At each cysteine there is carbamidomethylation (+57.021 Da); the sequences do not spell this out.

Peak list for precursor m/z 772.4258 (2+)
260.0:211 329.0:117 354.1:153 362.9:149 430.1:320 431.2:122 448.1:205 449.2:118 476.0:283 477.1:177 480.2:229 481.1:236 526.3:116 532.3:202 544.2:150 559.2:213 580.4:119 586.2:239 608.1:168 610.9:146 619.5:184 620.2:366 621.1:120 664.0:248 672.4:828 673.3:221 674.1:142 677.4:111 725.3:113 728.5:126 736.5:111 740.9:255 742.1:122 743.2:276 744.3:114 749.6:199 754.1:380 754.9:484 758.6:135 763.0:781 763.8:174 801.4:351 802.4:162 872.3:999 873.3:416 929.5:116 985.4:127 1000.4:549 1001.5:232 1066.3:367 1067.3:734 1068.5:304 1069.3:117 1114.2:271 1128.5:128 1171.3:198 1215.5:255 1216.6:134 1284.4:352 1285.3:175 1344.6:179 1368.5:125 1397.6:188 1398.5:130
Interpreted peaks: 260.0 (y2) | 329.0 (b3) | 430.1 (y4) | 431.2 (y4 isotope) | 544.2 (b5) | 559.2 (y5) | 608.1 (y11++) | 672.4 (y6) | 673.3 (y6 isotope) | 725.3 (b7-H2O) | 743.2 (b7) | 744.3 (b7 isotope) | 763.0 (precursor-H2O++) | 801.4 (y7) | 802.4 (y7 isotope) | 872.3 (y8) | 873.3 (y8 isotope) | 985.4 (b9) | 1000.4 (y9) | 1001.5 (y9 isotope) | 1114.2 (b10) | 1128.5 (y10) | 1171.3 (b11) | 1215.5 (y11) | 1216.6 (y11 isotope) | 1284.4 (b12) | 1285.3 (b12 isotope) | 1344.6 (y12) | 1397.6 (b13) | 1398.5 (b13 isotope)
Ranked matches:
  AQESQKAELEGIIK: 0.99
Modifications: none
Formula: C66H114N18O24
Precursor error: +7.6 ppm
Explained intensity: 54%
Precursor neutral mass: 1542.837 Da
Residues the ladder does not order: A1-Q2

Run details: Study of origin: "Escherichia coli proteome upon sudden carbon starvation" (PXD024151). The sample material stems from Escherichia coli. Conditions of this sample: material: cells. Protease: trypsin. Instrument and fragmentation method: LTQ Orbitrap Elite, CID. Low-resolution MS/MS; allow 0.5 m/z on fragment masses.